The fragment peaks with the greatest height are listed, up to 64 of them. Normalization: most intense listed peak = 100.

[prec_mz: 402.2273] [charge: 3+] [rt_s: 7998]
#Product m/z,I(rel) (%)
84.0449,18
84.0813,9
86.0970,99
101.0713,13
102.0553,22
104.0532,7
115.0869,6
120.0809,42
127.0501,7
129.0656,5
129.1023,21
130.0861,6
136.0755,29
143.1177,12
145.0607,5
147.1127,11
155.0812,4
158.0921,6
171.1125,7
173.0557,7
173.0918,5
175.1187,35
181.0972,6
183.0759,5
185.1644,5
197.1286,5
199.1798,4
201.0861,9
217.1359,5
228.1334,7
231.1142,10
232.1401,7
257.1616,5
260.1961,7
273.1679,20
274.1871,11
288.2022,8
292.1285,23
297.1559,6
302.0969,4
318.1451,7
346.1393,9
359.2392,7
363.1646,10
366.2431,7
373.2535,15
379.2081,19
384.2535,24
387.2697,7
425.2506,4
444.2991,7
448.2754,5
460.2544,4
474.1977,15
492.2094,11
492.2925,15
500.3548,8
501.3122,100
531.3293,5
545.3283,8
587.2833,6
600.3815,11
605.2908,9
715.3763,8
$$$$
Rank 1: EAYQLVGAVVR - 0.99
Modified residues: none
Intensity explained: 60%
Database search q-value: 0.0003
Neutral mass: 1203.660 Da
Order taken from the database: E1-A2, Y3-Q4
Fragment assignments:
84.0449,immonium E-H2O
86.0970,immonium L/I
101.0713,immonium Q
102.0553,a1
129.0656,internal GA
136.0755,immonium Y
143.1177,internal AV-CO
158.0921,y1-NH3
171.1125,internal AV
173.0918,a2
175.1187,y1
183.0759,b2-H2O
201.0861,b2
228.1334,internal VGA
257.1616,y2-NH3
274.1871,y2
292.1285,internal YQ
346.1393,b3-H2O
363.1646,internal AYQ
373.2535,y3
444.2991,y4
474.1977,b4-H2O
492.2094,b4
501.3122,y5
587.2833,b5-H2O
600.3815,y6
605.2908,b5

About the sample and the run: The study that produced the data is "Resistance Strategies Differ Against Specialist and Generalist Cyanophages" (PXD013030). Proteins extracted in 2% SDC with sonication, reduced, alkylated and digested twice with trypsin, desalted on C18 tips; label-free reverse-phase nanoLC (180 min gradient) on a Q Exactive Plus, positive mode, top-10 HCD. The sample: organism: Synechococcus; treatment: cyanophage infection. Protein cleavage by trypsin. Note that fragmentation was by HCD.